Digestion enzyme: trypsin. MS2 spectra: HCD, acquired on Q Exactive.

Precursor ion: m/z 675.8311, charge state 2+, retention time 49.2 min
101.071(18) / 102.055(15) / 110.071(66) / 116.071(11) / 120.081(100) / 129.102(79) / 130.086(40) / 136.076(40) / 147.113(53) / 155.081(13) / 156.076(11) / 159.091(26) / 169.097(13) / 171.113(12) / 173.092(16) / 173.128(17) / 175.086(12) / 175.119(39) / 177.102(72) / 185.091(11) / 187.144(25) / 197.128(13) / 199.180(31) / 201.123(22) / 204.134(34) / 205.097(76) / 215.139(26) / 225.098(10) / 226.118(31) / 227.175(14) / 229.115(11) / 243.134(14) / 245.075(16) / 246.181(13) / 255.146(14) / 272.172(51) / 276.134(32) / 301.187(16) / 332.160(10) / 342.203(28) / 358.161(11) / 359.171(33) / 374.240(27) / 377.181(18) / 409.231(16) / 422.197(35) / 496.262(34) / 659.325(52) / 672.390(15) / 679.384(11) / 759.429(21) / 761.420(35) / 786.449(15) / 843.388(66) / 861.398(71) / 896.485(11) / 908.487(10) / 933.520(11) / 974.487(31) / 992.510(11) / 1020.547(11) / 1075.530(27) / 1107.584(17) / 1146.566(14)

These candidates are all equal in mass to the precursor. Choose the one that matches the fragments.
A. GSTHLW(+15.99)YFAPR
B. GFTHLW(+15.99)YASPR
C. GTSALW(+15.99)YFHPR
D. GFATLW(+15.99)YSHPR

Answer D: GFATLW(+15.99)YSHPR. For the b and y ions, the match counts are 3 for A, 4 for B, 3 for C and 12 for D.

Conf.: 0.90
Peak assignments: [(175.119, "y1"), (272.172, "y2"), (409.231, "y3"), (496.262, "y4"), (659.325, "y5"), (861.398, "y6"), (974.487, "y7"), (1075.530, "y8"), (1146.566, "y9"), (205.097, "b2"), (276.134, "b3"), (377.181, "b4"), (255.146, "y2-NH3"), (843.388, "y6-H2O"), (422.197, "y6-H2O²⁺"), (359.171, "b4-H2O"), (177.102, "a2"), (155.081, "internal-AT-H2O"), (173.092, "internal-AT"), (187.144, "internal-TL-CO"), (197.128, "internal-TL-H2O"), (215.139, "internal-TL"), (225.098, "internal-SH"), (110.071, "Imm-H"), (120.081, "Imm-F"), (136.076, "Imm-Y"), (159.091, "Imm-W")]